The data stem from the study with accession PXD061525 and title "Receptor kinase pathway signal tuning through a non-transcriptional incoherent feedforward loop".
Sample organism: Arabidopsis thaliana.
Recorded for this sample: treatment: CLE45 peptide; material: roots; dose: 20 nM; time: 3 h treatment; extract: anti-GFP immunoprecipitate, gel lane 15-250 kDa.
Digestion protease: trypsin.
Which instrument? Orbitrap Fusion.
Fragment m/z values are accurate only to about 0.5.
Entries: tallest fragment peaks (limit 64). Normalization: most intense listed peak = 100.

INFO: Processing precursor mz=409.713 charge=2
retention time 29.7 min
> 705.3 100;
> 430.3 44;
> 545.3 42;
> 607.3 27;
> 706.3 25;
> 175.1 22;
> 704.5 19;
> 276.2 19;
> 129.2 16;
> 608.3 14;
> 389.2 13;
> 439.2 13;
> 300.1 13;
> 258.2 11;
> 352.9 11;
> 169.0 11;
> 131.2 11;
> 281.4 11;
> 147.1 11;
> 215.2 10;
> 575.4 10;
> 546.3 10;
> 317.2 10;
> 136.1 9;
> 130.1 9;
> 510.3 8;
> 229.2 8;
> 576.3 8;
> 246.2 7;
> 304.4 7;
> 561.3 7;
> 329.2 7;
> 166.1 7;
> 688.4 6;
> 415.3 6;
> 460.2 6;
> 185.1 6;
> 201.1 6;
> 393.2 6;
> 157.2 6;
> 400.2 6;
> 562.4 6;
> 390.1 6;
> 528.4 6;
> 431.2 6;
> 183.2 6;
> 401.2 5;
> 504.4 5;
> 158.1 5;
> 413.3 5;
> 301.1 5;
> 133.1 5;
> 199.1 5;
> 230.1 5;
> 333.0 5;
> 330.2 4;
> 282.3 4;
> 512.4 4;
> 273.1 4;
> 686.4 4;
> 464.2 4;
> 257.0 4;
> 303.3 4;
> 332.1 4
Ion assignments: y6 = 705.3, y4 = 430.3, y5 = 545.3, y6 13C = 706.3, y1 = 175.1, b3 = 389.2, y3-NH3 = 300.1, y5 13C = 546.3, y3 = 317.2, y2-NH3 = 229.2, y6-NH3 = 688.4, y1-H2O = 157.2, y5-NH3 = 528.4, y4 13C = 431.2, y4-NH3 = 413.3
Matches: {"IC[Carbamidomethyl]DLAAR": 0.99}
PTMs: carbamidomethylation on C2; Calculated monoisotopic mass: 817.4116 Da; Share of listed intensity explained: 44%; Bond coverage: 5 of 6; Residues whose order the peaks leave open: none